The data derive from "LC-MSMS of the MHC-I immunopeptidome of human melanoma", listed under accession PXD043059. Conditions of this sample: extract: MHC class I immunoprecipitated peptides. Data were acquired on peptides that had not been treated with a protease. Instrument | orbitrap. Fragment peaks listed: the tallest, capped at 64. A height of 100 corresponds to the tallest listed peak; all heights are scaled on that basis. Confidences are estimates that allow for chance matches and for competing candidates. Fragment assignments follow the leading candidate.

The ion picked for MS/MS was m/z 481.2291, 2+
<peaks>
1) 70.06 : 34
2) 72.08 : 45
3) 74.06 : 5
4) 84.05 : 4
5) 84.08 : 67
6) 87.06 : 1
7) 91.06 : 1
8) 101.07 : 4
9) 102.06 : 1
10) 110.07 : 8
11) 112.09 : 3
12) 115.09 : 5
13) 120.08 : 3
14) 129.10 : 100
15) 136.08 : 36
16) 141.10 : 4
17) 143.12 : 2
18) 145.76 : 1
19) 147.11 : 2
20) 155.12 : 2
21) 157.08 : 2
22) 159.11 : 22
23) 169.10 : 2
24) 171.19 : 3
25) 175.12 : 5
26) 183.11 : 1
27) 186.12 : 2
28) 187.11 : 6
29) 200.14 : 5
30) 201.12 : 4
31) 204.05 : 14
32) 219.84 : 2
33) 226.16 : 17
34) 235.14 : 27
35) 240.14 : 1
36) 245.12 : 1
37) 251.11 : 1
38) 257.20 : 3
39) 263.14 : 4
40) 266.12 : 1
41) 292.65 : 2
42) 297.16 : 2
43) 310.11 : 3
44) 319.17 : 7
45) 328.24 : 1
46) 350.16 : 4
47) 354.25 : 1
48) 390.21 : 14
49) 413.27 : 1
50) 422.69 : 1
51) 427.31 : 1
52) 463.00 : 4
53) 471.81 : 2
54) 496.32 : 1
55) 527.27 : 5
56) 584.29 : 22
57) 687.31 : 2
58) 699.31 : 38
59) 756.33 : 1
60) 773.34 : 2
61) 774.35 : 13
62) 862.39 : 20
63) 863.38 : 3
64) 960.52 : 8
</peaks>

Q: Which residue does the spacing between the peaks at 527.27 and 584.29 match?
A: The gap equals 57.02 and corresponds to glycine (G), which has a residue mass of 57.02.

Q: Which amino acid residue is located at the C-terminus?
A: Arginine (R).

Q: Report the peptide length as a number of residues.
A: 9 residues long.

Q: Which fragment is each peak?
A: [(175.12, "y1"), (319.17, "y3"), (390.21, "y4"), (527.27, "y5"), (584.29, "y6"), (292.65, "y6^2+"), (699.31, "y7"), (350.16, "y7^2+"), (862.39, "y8"), (263.14, "b2"), (422.69, "y8-H2O^2+"), (245.12, "b2-H2O"), (235.14, "a2"), (266.12, "internal GHA"), (310.11, "internal DGH"), (72.08, "imm. V"), (110.07, "imm. H"), (112.09, "imm. R-NH3"), (136.08, "imm. Y")]

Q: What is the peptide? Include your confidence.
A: {"VYDGHAGSR": "99%"}

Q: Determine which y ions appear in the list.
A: y1, y3, y4, y5, y6, y7 and y8.

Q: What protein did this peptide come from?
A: Protein phosphatase 1B (PPM1B, O75688), residues 58 to 66.